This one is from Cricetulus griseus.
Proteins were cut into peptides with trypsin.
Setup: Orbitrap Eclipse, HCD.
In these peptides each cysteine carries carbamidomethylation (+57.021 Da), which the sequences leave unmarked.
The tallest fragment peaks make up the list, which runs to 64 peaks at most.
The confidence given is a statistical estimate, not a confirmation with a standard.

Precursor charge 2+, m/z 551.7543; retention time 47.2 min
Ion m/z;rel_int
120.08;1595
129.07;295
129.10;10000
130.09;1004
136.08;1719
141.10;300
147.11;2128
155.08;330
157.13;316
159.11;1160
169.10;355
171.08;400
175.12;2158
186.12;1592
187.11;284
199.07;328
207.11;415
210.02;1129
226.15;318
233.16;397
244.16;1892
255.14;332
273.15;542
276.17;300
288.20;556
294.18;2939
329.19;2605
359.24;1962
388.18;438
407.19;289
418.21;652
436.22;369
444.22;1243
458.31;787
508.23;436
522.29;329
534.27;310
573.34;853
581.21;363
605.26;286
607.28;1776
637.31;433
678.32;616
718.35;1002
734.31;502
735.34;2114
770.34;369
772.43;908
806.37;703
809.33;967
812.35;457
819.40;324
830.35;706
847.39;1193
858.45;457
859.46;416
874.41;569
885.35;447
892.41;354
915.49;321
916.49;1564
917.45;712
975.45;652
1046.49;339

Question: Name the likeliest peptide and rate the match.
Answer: SSQYDLDFK
Match probability: 99%
Also possible: none

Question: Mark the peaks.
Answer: {"120.08": "imm F", "129.10": "y1-H2O", "130.09": "y1-NH3", "136.08": "imm Y", "147.11": "y1", "276.17": "y2-H2O", "294.18": "y2", "508.23": "y8++", "522.29": "y4", "581.21": "b5", "637.31": "y5", "809.33": "b7"}
Likely interfering peptide: IFRDGEEAGAYDGPR [z=3] - y1 175.12, y3 329.19, y4 444.22, y5 607.28, y6 678.32, b6 718.35, y7 735.34, y8 806.37, b7 847.39, b9 975.45, b10 1046.49